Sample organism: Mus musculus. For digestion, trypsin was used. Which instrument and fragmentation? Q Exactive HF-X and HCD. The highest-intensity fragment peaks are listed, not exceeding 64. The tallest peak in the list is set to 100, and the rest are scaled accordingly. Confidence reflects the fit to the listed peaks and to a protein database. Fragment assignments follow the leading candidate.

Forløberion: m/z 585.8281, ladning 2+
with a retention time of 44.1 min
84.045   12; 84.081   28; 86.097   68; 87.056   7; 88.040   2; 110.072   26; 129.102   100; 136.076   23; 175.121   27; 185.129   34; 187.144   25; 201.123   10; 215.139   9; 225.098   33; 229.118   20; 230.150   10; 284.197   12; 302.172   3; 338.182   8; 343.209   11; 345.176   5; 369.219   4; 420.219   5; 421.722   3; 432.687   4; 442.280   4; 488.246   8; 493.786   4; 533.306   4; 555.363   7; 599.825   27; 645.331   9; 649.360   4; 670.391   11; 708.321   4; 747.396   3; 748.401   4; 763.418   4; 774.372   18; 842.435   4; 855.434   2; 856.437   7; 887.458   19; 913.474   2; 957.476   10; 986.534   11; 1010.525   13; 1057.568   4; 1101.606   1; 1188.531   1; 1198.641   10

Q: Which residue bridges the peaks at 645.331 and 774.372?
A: For a gap of 129.041, the match is glutamate (E), with residue mass 129.043.

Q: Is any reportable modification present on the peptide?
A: No modifications to list.

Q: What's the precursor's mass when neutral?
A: That works out to 1169.642 Da: (m/z − 1.00728) × 2.

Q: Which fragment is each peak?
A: y1+ = 175.12 | y5+ = 645.33 | y6+ = 774.37 | y7+ = 887.46 | y8+ = 986.53 | y9+ = 1057.57 | b2+ = 185.13 | b3+ = 284.20 | immonium E-H2O = 84.05 | immonium L/I = 86.10 | immonium N = 87.06

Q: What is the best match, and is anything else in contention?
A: LAVLEQNVER (very strong, 99%)
Further peaks fit a co-eluting peptide: TKDLVPDSTKDLVPAR, charge 3, m/z 585.66; its peaks: b2+ = 230.15 | y3+ = 343.21 | b3+ = 345.18 | y4+ = 442.28 | y5+ = 555.36 | y6+ = 670.39 | b8+ = 856.44 | y11+ = 1198.64